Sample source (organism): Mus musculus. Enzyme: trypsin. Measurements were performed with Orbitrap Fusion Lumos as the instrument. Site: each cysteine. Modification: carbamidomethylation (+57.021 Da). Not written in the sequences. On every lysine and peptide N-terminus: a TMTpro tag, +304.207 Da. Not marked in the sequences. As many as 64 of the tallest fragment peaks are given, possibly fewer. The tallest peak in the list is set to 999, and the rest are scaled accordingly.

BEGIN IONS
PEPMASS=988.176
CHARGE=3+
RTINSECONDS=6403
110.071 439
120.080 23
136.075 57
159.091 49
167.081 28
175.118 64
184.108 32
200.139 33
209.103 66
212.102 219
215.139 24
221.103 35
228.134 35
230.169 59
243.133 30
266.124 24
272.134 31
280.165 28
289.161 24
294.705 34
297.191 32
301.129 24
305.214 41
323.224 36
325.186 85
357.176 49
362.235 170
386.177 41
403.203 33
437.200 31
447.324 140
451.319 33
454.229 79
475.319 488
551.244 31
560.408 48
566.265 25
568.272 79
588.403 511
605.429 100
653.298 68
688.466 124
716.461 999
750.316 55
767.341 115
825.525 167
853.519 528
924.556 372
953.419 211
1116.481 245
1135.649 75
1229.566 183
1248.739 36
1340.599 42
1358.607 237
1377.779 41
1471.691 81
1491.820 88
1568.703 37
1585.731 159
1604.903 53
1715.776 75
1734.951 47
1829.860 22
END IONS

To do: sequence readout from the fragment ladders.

Taking the precursor at m/z 988.176 with its charge of 3+, we get a neutral mass of 2961.506 Da.

Beginning at water plus a proton (19.018), read the y ions from the C-terminus:
y1 175.118: +156.100 = R
y2 289.161: +114.043 = N
y3 403.203: +114.042 = N
y4 566.265: +163.062 = Y
y5 653.298: +87.033 = S
y6 767.341: +114.043 = N
y7 953.419: +186.078 = W
y8 1116.481: +163.062 = Y
y9 1229.566: +113.085 = L/I
y10 1358.607: +129.041 = E
y11 1471.691: +113.084 = L/I
y12 1585.731: +114.040 = N
What is left from the last y ion to MH+: 1376.78 = a stretch of undetermined residues

b series, N-terminal residue first, counted from a proton (1.007):
b1 362.235: +361.228 = G with the terminal +304.21
b2 475.319: +113.084 = L/I
b3 588.403: +113.084 = L/I
b4 716.461: +128.058 = Q
b5 853.519: +137.058 = H
b6 924.556: +71.037 = A
b8 1135.649: +211.093 = a gap (could be N + P, in either order)
b9 1248.739: +113.090 = L/I
b10 1377.779: +129.040 = E
b11 1491.820: +114.041 = N
b12 1604.903: +113.083 = L/I

These singly charged ions give only part of the sequence: GLLQHA(211.093 Da)LENLELYWNSYNNR. Leu and Ile weigh the same, so both are written L.

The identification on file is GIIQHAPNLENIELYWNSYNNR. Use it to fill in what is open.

211.093: PN, 211.096 by calculation
The peptide's calculated mass is 2961.506 Da.

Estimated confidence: 0.99
Fragment assignments: b4 716.46; b5 853.52; b3 588.40; b2 475.32; imm. H 110.07; b6 924.56; y8 1116.48; y10 1358.61; int(PN) 212.10; y7 953.42; y9 1229.57; b1 362.24; a5 825.53; y12 1585.73; a2 447.32; a4 688.47; y6 767.34; b11 1491.82; int(PNL) 325.19; y11 1471.69; int(PNLE) 454.23; int(PNLEN) 568.27; b8 1135.65; y5 653.30; int(HA) 209.10; y1 175.12; imm. Y 136.08; y6-NH3 750.32; b12 1604.90; imm. W 159.09; int(NLE) 357.18; a3 560.41; y10-H2O 1340.60; b10 1377.78; tag ion 305.21; y3-NH3 386.18; y12-NH3 1568.70; b9 1248.74; int(NL) 228.13; y3 403.20; int(NL-CO) 200.14; int(PN-CO) 184.11; y2-NH3 272.13; int(LE) 243.13; y4 566.27; int(QH) 266.12; int(WN) 301.13; int(LE-CO) 215.14; y2 289.16